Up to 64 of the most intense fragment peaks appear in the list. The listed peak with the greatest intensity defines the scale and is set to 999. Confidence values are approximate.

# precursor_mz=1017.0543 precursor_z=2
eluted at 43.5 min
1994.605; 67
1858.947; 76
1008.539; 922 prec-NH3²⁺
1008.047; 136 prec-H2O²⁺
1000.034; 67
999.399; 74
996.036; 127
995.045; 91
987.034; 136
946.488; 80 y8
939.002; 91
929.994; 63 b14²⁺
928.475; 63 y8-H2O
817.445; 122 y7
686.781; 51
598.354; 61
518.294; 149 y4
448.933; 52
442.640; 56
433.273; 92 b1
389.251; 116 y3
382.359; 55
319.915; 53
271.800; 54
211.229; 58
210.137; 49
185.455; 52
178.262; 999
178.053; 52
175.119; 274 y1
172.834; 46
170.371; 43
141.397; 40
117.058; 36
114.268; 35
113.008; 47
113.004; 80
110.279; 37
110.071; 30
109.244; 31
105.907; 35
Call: [TMTpro]-QALQGEREGLEETLR
Confidence: 90%
Other possibilities: nothing close
PTMs: a TMTpro tag on the N-terminus
Formula: C79[13C]7H146N24[15N]2O30
Theoretical neutral mass: 2032.0874 Da
Error: +3.3 ppm
Matched intensity: 42%
Backbone bonds with an ion: 6 of 14
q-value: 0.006
Source protein: Neurofilament light polypeptide (Nefl, P08551)
Neutral mass: 2032.094 Da
Order not shown by the fragments: A2-R7, G9-E11, T13-L14

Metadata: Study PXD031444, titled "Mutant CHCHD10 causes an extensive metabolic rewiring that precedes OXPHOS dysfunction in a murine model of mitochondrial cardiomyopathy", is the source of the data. The material is from Mus musculus. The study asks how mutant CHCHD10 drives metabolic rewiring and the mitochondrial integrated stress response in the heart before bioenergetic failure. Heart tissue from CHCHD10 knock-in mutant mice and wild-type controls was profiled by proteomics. The sample: material: heart. The proteins underwent trypsin digestion. Measured on Orbitrap Fusion Lumos (HCD).